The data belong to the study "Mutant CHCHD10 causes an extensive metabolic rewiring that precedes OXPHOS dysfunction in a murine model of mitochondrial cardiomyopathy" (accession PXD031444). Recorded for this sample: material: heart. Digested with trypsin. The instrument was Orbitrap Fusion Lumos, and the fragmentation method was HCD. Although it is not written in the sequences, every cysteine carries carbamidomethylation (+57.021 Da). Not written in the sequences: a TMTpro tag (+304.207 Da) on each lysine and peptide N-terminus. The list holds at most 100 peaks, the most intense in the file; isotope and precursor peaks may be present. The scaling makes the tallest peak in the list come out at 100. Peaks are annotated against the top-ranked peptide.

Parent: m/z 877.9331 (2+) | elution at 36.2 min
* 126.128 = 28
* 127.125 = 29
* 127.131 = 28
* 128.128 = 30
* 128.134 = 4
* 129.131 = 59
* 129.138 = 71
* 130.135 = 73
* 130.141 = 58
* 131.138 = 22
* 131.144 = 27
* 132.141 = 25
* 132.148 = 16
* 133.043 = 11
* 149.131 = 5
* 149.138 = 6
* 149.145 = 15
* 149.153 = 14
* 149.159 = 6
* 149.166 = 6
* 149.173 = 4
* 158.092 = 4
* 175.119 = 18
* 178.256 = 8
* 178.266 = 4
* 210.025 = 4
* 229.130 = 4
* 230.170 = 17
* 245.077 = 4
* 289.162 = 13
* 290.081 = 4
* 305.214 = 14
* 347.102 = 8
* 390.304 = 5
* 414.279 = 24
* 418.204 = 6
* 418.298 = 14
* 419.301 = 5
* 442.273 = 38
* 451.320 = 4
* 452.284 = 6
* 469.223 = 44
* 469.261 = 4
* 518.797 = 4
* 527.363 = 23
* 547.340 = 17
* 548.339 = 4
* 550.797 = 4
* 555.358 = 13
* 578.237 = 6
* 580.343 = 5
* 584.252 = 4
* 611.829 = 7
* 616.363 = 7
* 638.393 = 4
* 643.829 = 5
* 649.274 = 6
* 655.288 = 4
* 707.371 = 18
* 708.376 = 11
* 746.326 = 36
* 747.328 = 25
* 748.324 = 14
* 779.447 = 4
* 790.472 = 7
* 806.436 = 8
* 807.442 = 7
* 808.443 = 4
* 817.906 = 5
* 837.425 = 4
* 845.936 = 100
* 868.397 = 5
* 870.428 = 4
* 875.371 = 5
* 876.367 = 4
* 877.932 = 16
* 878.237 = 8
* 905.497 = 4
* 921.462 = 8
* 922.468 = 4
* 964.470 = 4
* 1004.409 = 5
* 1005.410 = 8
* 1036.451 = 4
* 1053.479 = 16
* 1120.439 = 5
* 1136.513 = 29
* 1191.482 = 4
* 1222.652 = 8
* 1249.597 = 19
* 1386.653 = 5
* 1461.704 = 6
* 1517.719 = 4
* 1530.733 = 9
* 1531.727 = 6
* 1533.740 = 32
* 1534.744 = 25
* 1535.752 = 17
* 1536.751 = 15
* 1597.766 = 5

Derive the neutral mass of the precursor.
From (m/z − 1.00728) × 2 we get 1753.852 Da.

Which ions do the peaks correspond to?
parent-CH4SO 2+ (845.936), reporter (130.135), reporter (129.138), reporter (129.131), reporter (130.141), y3 (469.223), b1 (442.273), reporter (128.128), y10-CH4SO (1136.513), reporter (127.125), reporter (126.128), reporter (127.131), reporter (131.144), reporter (132.141), a1 (414.279), a2 (527.363), reporter (131.138), y11-CH4SO (1249.597), y1 (175.119), reporter (132.148), parent 2+ (877.932), y9 (1053.479), cleaved tag (305.214), b2 (555.358), b9-CH4SO (1222.652), y7 (868.397), b9 2+ (643.829), y1-NH3 (158.092), b3-CH4SO (638.393), y4 (584.252), y9-NH3 (1036.451), reporter (128.134), b7 2+ (550.797), y5 (655.288)

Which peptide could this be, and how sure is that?
HIM(+15.99)GQNVADYMR - 0.99

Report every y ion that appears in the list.
y1, y3, y4, y5, y7 and y9.

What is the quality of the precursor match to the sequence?
The deviation from the calculated m/z of 877.9355 is -2.7 ppm.

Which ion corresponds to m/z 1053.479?
m/z 1053.479 is labelled y9, which refers to the last 9 residues (GQNVADYMR), charge 1+.

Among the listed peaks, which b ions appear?
b1, b2, b7 and b9.